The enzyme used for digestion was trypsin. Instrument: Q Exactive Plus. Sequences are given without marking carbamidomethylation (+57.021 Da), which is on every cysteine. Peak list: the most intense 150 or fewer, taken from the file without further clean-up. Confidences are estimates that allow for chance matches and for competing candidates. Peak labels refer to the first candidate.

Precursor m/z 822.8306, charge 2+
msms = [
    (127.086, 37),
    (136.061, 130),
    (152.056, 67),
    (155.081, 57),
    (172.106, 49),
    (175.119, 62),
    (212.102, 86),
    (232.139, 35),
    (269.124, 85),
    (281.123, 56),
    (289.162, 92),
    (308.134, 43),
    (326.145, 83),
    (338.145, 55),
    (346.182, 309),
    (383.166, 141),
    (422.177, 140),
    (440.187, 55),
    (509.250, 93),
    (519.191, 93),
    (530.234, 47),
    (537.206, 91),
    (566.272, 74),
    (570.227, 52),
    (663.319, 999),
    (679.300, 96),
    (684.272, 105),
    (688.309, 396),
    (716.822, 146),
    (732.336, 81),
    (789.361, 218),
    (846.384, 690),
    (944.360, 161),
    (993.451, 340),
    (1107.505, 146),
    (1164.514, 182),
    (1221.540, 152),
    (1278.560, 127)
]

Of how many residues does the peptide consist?
19 residues.

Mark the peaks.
{"127.086": "int GP-28", "155.081": "int GP", "175.119": "y1", "212.102": "int GGP", "232.139": "y2", "269.124": "b4", "289.162": "y3", "308.134": "b5-18", "326.145": "b5", "346.182": "y4", "383.166": "b6", "422.177": "b7-18", "440.187": "b7", "509.250": "y5", "530.234": "int PGGGNF", "537.206": "b8-17", "566.272": "y6", "663.319": "y7", "684.272": "b9-17", "688.309": "y16-98^2", "716.822": "y17-98^2", "732.336": "y8-98", "789.361": "y9-98", "846.384": "y10-98", "944.360": "y10", "993.451": "y11-98", "1164.514": "y13-98", "1221.540": "y14-98", "1278.560": "y15-98"}

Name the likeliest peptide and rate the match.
{"GGGPGGGNFGGS[Phospho]PGYGGGR": "almost certain, 99%"}

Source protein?
Heterogeneous nuclear ribonucleoproteins A2/B1 (HNRNPA2B1, P22626), residues 248 to 266.

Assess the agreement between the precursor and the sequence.
The computed m/z is 822.8312; the error is therefore -0.7 ppm.